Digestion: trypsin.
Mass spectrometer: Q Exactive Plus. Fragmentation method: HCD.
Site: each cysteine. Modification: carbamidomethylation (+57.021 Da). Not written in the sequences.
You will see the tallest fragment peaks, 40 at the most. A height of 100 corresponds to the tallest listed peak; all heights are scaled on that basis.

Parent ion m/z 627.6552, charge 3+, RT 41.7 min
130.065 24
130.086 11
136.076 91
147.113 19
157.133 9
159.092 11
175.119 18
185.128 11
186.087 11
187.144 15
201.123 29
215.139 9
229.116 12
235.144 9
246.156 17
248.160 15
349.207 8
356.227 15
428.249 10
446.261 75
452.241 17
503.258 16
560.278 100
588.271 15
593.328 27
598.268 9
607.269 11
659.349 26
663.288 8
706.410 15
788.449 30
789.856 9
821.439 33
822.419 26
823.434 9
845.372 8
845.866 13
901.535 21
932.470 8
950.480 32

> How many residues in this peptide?
A total of 16 residues.

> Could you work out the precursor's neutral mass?
Take the m/z, subtract 1.00728, multiply what remains by 3, and you get 1879.944 Da.

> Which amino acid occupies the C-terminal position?
K, lysine.

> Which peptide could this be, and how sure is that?
  KDEKTDTLEDLFPTTK - confident, 99%

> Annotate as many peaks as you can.
147.113 (y1+ +K), 248.160 (y2+ +T), 349.207 (y3+ +T), 446.261 (y4+ +P), 593.328 (y5+ +F), 706.410 (y6+ +L), 821.439 (y7+ +D), 950.480 (y8+ +E), 588.271 (b10++), 130.086 (y1-NH3+), 428.249 (y4-H2O+), 932.470 (y8-H2O+)

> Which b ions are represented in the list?
b10.